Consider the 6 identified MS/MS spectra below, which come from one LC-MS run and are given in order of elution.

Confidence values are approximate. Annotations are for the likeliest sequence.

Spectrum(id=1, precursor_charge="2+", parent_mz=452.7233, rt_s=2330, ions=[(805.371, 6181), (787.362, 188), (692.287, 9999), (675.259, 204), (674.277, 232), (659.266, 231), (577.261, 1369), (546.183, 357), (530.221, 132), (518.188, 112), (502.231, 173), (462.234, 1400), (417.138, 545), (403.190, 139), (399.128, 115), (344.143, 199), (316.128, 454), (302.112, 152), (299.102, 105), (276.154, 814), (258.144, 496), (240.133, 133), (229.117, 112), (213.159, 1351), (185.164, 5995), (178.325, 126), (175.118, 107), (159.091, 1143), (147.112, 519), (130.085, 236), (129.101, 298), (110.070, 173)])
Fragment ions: 129.101 is y1-H2O, 130.085 is y1-NH3, 147.112 is y1, 159.091 is Imm-W, 185.164 is a2, 213.159 is b2, 229.117 is internal-LD, 258.144 is y2-H2O, 276.154 is y2, 302.112 is internal-DW, 316.128 is internal-WE, 344.143 is internal-LDD, 403.190 is y6(2+), 417.138 is internal-DDW, 462.234 is y3, 530.221 is internal-LDDW, 546.183 is internal-DDWE, 577.261 is y4, 674.277 is y5-H2O, 675.259 is y5-NH3, 692.287 is y5, 787.362 is y6-H2O, 805.371 is y6
Proposed peptide: VLDDWEK (confidence 0.99)
Monoisotopic mass: 903.4338 Da | Matched intensity: 96% | Bonds covered: 6 of 6 | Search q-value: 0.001

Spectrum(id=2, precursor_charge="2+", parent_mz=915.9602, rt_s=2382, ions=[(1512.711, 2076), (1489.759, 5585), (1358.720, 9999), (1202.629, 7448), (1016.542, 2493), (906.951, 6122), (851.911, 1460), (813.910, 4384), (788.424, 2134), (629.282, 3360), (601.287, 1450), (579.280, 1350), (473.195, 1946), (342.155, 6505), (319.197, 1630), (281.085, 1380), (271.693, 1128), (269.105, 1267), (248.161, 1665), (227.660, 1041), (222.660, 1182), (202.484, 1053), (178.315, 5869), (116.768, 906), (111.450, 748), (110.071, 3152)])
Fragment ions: 110.071 is Imm-H, 248.161 is y2, 269.105 is internal-HM, 319.197 is y3, 342.155 is b3, 473.195 is b4, 601.287 is a6, 629.282 is b6, 788.424 is y7, 813.910 is y15(2+), 906.951 is parent-H2O(2+), 1016.542 is y9, 1202.629 is y11, 1358.720 is y13, 1489.759 is y14, 1512.711 is b14
Proposed peptide: FGHMGVSVVERPTDATK (confidence 0.99)
Monoisotopic mass: 1829.9094 Da | Matched intensity: 79% | Bonds covered: 8 of 16 | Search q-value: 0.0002

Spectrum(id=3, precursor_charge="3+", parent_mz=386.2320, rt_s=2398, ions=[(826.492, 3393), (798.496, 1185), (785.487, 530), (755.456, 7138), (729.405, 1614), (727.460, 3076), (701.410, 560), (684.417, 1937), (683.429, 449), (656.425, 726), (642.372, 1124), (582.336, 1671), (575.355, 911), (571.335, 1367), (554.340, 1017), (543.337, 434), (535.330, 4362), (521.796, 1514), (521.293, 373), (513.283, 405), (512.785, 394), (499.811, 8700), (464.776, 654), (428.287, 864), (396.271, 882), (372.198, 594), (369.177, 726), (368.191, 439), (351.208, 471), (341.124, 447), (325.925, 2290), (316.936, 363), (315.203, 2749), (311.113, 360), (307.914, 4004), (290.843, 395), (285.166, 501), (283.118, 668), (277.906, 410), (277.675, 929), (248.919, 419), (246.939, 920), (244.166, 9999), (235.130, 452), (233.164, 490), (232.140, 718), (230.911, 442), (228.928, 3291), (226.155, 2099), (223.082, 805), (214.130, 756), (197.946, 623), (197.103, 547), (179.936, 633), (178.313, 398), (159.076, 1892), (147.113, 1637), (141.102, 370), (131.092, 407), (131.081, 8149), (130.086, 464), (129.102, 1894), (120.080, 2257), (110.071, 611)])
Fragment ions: 120.080 is Imm-F, 129.102 is y1-H2O, 130.086 is y1-NH3, 131.081 is a2, 147.113 is y1, 159.076 is b2, 214.130 is internal-GR, 226.155 is y2-H2O, 235.130 is b5(2+), 244.166 is y2, 285.166 is internal-AGR, 315.203 is y3, 372.198 is b4, 428.287 is y4, 499.811 is y9(2+), 535.330 is y10(2+), 554.340 is a6, 575.355 is y5, 582.336 is b6, 701.410 is a7, 729.405 is b7, 785.487 is y7
Proposed peptide: SAGRPIFIAPK (confidence 0.99)
Monoisotopic mass: 1155.6764 Da | Matched intensity: 53% | Bonds covered: 9 of 10 | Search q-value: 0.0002

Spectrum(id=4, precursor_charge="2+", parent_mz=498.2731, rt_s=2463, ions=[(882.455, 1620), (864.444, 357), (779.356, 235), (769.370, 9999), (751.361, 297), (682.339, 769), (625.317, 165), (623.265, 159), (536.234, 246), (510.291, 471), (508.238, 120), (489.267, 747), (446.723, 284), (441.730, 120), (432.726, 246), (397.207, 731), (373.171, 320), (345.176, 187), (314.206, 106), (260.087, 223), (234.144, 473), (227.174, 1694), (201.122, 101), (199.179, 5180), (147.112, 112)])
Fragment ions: 147.112 is y1, 199.179 is a2, 201.122 is internal-LS, 227.174 is b2, 234.144 is y2, 260.087 is internal-SGD, 314.206 is b3, 373.171 is internal-LSGD, 397.207 is y3, 432.726 is y8-H2O(2+), 441.730 is y8(2+), 489.267 is parent-H2O(2+), 510.291 is y4, 625.317 is y5, 682.339 is y6, 751.361 is y7-H2O, 769.370 is y7, 864.444 is y8-H2O, 882.455 is y8
Proposed peptide: LLSGDIYSK (confidence 0.99)
Monoisotopic mass: 994.5335 Da | Matched intensity: 95% | Bonds covered: 8 of 8 | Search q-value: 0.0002

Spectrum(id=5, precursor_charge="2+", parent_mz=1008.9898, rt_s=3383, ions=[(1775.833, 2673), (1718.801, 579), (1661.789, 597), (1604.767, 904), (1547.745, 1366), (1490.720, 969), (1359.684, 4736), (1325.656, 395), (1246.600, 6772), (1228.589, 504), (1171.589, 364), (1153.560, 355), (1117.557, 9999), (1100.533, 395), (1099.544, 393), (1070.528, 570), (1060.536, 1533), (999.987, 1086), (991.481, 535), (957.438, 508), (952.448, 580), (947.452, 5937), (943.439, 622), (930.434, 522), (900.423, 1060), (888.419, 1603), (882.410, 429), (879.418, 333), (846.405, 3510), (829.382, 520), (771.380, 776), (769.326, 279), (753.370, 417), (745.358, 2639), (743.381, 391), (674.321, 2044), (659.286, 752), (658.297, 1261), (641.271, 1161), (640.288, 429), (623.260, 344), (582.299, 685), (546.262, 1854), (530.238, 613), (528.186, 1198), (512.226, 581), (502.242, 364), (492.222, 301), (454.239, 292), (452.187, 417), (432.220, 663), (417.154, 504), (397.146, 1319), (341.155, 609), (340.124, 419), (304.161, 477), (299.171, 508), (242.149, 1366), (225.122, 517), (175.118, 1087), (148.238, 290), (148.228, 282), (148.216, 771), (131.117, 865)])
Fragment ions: 175.118 is y1, 225.122 is b2-NH3, 242.149 is b2, 299.171 is b3, 304.161 is y2, 432.220 is y3, 546.262 is y4, 640.288 is b8-H2O, 641.271 is b8-NH3, 658.297 is b8, 674.321 is y5, 743.381 is a9, 745.358 is y6, 753.370 is b9-H2O, 771.380 is b9, 829.382 is y7-NH3, 846.405 is y7, 879.418 is y18-H2O(2+), 882.410 is b10-H2O, 888.419 is y18(2+), 900.423 is b10, 930.434 is y8-NH3, 943.439 is y19-H2O(2+), 947.452 is y8, 952.448 is y19(2+), 957.438 is b11, 999.987 is parent-H2O(2+), 1060.536 is y9, 1070.528 is b12, 1099.544 is y10-H2O, 1100.533 is y10-NH3, 1117.557 is y10, 1153.560 is b13-H2O, 1228.589 is y11-H2O, 1246.600 is y11, 1325.656 is b15-H2O, 1359.684 is y12, 1490.720 is y13, 1547.745 is y14, 1604.767 is y15, 1661.789 is y16, 1718.801 is y17, 1775.833 is y18
Proposed peptide: LQGGGGGMLEGLTTAQNQER (confidence 0.99)
Monoisotopic mass: 2015.9695 Da | Matched intensity: 85% | Bonds covered: 19 of 19 | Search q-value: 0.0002

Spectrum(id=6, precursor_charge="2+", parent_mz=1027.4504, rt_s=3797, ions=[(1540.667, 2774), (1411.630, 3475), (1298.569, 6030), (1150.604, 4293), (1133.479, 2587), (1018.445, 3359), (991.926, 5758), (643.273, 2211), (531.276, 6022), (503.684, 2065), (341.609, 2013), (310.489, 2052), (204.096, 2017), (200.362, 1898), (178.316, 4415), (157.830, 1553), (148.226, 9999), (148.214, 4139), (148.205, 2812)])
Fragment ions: 531.276 is y5, 643.273 is b7, 991.926 is y18(2+), 1018.445 is b10, 1133.479 is b11, 1298.569 is y11, 1411.630 is y12, 1540.667 is y13
Proposed peptide: APNGSSEIDFDFENPESAK (confidence 0.90)
Monoisotopic mass: 2052.8912 Da | Matched intensity: 46% | Bonds covered: 7 of 18 | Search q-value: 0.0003

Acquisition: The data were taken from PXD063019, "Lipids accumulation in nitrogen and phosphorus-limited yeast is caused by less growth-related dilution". Species listed for the study: Yarrowia lipolytica and Rhodotorula toruloides. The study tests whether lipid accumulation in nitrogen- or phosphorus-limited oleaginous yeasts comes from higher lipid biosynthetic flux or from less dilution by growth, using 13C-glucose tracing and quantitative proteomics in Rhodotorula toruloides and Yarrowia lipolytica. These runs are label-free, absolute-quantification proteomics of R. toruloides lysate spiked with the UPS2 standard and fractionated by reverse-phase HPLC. Recorded for this sample: strain: IFO0880; material: cells; method: label-free data-dependent acquisition, Orbitrap Fusion Lumos. Peptides were produced with trypsin as the protease. Which fragmentation method? HCD.